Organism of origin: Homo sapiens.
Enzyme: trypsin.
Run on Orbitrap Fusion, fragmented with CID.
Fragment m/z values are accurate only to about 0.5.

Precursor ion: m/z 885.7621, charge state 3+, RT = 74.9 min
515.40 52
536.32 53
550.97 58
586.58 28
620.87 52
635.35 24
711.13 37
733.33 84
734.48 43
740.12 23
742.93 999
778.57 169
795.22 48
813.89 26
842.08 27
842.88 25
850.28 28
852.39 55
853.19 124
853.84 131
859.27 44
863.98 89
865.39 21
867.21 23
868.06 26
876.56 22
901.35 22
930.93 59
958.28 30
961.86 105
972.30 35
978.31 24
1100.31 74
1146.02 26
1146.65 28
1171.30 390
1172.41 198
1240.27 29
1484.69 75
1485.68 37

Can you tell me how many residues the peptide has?
Peptide length = 24 residues.

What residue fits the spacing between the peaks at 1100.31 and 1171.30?
Here the gap is 70.99, a match for alanine (A) with its residue mass of 71.04.

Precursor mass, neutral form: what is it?
With 1.00728 as the proton mass, (m/z − 1.00728) × 3 = 2654.264 Da.

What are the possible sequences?
(+42.01)-AHIPSGGAPAAGAAPM(+15.99)GPQYC(+57.02)VC(+57.02)K(+229.16), almost certain

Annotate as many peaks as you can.
536.32 = y2 +C(+57.02)K(+229.16); 635.35 = y3 +V; 795.22 = y4 +C(+57.02); 958.28 = y5 +Y; 1240.27 = y8 +GPQ; 620.87 = y8(2+); 1484.69 = y10 +PM(+15.99); 742.93 = y10(2+); 778.57 = y11(2+) +A; 813.89 = y12(2+) +A; 961.86 = y16(2+); 1146.65 = y21(2+); 733.33 = b8; 901.35 = b10 +PA; 972.30 = b11 +A; 515.40 = b12(2+) +G; 1100.31 = b13 +A; 1171.30 = b14 +A; 930.93 = b20(2+); 734.48 = b8+i; 1172.41 = b14+i; 1485.68 = y10+i